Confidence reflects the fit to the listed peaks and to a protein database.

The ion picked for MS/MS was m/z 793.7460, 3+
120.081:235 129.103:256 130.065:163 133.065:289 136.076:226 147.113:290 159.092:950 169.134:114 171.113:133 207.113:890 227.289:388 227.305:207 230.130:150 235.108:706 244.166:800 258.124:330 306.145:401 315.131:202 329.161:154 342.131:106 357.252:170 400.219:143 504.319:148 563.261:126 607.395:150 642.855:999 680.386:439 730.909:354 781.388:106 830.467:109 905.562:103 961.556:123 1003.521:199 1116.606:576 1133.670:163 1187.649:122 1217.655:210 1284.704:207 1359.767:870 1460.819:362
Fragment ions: 120.081 -> imm. F, 129.103 -> y1-H2O+, 147.113 -> y1+, 159.092 -> imm. W, 171.113 -> GI internal, 207.113 -> a2+, 230.130 -> AW-CO internal, 235.108 -> b2+, 244.166 -> y2+, 258.124 -> AW internal, 306.145 -> b3+, 315.131 -> AADG internal, 329.161 -> AWA internal, 342.131 -> PED internal, 357.252 -> y3+, 563.261 -> b5+, 607.395 -> y5+, 680.386 -> y12++, 730.909 -> y13++, 905.562 -> y8+, 1133.670 -> y10+, 1359.767 -> y12+, 1460.819 -> y13+
Proposed sequence: SFAWAADGITPEDINALHLIPK
Match confidence: firm, 99%
Other candidates: none found
Elemental formula: C110H167N27O32
Calculated monoisotopic mass: 2378.2270 Da
Backbone bonds with an ion: 11 of 21
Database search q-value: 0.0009
Precursor neutral mass: 2378.216 Da
Residues the ladder does not order: S1-F2, W4-A5, A6-I9, P11-E12, D13-I14, N15-L17, H18-L19

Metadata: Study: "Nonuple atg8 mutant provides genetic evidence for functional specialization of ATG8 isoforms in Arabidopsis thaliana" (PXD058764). Material from Arabidopsis thaliana was analysed. The sample: strain: Col-0; material: seedlings, 7-day-old; extract: streptavidin pull-down of biotinylated proteins, on-bead trypsin digest. Proteolytic enzyme: trypsin. For these measurements the instrument was Orbitrap Exploris 480 and fragmentation was done by HCD.